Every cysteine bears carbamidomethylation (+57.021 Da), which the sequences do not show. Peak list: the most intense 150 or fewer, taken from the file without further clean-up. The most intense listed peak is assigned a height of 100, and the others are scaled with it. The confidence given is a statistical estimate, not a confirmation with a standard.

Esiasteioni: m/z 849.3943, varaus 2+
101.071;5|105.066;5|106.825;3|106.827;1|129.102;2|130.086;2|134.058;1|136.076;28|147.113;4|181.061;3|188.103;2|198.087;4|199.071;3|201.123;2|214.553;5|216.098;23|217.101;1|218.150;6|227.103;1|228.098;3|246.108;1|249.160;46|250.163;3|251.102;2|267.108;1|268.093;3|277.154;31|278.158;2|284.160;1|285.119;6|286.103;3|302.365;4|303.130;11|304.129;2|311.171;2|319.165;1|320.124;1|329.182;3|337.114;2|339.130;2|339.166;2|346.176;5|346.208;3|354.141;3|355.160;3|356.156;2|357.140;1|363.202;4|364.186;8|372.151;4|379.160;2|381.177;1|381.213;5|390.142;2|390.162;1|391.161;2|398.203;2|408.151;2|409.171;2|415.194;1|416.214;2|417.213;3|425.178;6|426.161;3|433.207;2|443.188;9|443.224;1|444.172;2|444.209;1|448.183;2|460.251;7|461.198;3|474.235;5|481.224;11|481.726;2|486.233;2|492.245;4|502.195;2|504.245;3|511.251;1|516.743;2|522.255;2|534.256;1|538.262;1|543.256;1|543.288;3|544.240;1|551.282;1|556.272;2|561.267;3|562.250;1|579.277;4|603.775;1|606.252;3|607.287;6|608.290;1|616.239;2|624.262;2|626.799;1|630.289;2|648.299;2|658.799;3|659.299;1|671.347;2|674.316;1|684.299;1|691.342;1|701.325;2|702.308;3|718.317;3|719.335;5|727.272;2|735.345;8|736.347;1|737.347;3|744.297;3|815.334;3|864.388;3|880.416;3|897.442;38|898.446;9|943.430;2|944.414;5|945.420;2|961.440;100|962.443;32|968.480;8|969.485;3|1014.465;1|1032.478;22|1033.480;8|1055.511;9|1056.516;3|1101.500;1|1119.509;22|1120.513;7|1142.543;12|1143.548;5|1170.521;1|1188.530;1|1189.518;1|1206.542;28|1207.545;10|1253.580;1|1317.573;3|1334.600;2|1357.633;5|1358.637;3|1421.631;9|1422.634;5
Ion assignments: 147.113 y1, 218.150 y2, 346.208 y3, 460.251 y4, 607.287 y5, 735.345 y6, 864.388 y7, 961.440 y8, 481.224 y8^2+, 1032.478 y9, 516.743 y9^2+, 1119.509 y10, 1206.542 y11, 603.775 y11^2+, 1334.600 y12, 1421.631 y13, 277.154 b2, 364.186 b3, 492.245 b4, 579.277 b5, 737.347 b7, 129.102 y1-H2O, 130.086 y1-NH3, 201.123 y2-NH3, 329.182 y3-NH3, 443.224 y4-NH3, 543.288 y5-CH4SO, 671.347 y6-CH4SO, 718.317 y6-NH3, 897.442 y8-CH4SO, 943.430 y8-H2O, 944.414 y8-NH3, 968.480 y9-CH4SO, 1014.465 y9-H2O, 1055.511 y10-CH4SO, 1101.500 y10-H2O, 1142.543 y11-CH4SO, 1188.530 y11-H2O, 1189.518 y11-NH3, 1317.573 y12-NH3, 658.799 y12-H2O^2+, 1357.633 y13-CH4SO, 702.308 y13-H2O^2+, 346.176 b3-H2O, 474.235 b4-H2O, 561.267 b5-H2O, 562.250 b5-NH3, 648.299 b6-H2O, 719.335 b7-H2O, 249.160 a2, 551.282 a5, 188.103 internal SQ-CO, 198.087 internal SQ-H2O, 216.098 internal SQ, 227.103 internal PE, 228.098 internal SSA-H2O, 246.108 internal SSA, 285.119 internal SQS-H2O, 303.130 internal SQS, 355.160 internal PEQ, 390.142 internal QM[+15.9949]N, 390.162 internal SQSS, 416.214 internal LSQS, 502.195 internal PEQM[+15.9949], 616.239 internal PEQM[+15.9949]N, 744.297 internal PEQM[+15.9949]NQ, 101.071 immonium Q, 136.076 immonium Y, 217.101 internal SQ M+1, 250.163 a2 M+1, 278.158 b2 M+1, 481.726 y8^2+ M+1, 608.290 y5 M+1, 659.299 y12-H2O^2+ M+1, 736.347 y6 M+1, 898.446 y8-CH4SO M+1, 945.420 y8-NH3 M+1, 962.443 y8 M+1, 969.485 y9-CH4SO M+1, 1033.480 y9 M+1, 1056.516 y10-CH4SO M+1, 1120.513 y10 M+1, 1143.548 y11-CH4SO M+1, 1207.545 y11 M+1, 1358.637 y13-CH4SO M+1, 1422.634 y13 M+1
Proposed peptides:
#1 YLSQSSAPEQM[+15.9949]NQAK (prob. 99%)
Mass error: +0.8 ppm
Intensity explained: 82%
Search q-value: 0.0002
Source protein: Enhanced entry protein EnhC (JBJ86_00680, A0AAN5SZC6)
Protein positions: 801-815
Measured neutral mass: 1696.774 Da
Residues whose order the peaks leave open: Y1-L2

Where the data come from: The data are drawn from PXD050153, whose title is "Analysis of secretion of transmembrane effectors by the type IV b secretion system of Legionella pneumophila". The sample was taken from Legionella pneumophila. The protease used was trypsin. MS instrument: Q Exactive | fragmentation: HCD.